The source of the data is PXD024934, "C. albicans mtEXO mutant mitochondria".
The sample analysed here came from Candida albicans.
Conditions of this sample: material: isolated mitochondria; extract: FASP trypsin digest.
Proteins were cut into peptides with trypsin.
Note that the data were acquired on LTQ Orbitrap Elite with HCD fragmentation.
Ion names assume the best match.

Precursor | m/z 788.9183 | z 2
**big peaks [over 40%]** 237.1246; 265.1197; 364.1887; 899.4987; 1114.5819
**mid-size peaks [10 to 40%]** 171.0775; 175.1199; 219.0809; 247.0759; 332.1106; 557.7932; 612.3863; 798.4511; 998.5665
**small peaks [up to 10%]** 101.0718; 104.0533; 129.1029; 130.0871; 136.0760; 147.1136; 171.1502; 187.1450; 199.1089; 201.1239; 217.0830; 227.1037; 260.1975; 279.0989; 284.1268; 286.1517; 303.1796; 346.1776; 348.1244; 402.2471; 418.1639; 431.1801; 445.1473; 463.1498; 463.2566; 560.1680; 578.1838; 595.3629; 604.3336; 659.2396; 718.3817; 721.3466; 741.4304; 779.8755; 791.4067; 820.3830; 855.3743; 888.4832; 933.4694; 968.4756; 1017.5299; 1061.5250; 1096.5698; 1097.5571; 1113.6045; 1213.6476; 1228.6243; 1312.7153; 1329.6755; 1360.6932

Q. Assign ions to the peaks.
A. {"265.1197": "b2", "1114.5819": "y10", "237.1246": "a2", "364.1887": "b3", "557.7932": "y10^2", "888.4832": "y8", "136.0760": "Y immonium", "1213.6476": "y11", "1097.5571": "y10-NH3", "227.1037": "int(PE)", "129.1029": "y1-H2O", "147.1136": "y1", "260.1975": "y2", "1017.5299": "y9", "718.3817": "y6", "199.1089": "int(PE-CO)", "1096.5698": "y10-H2O", "284.1268": "int(PEG)", "463.2566": "b4", "130.0871": "y1-NH3", "604.3336": "y5", "1312.7153": "y12", "346.1776": "b3-H2O"}

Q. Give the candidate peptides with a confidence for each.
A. TYVVPEGLNNTELK [very strong]
Probable co-eluting peptide: DMTDDVTGEPLVQR (2+, m/z 788.37): y1 175.1199, b2 247.0759, y2 303.1796, b3 348.1244, y3 402.2471, b4 463.1498, y5 612.3863, y6 741.4304, y7 798.4511, y8 899.4987, y9 998.5665, y11 1228.6243, y12 1329.6755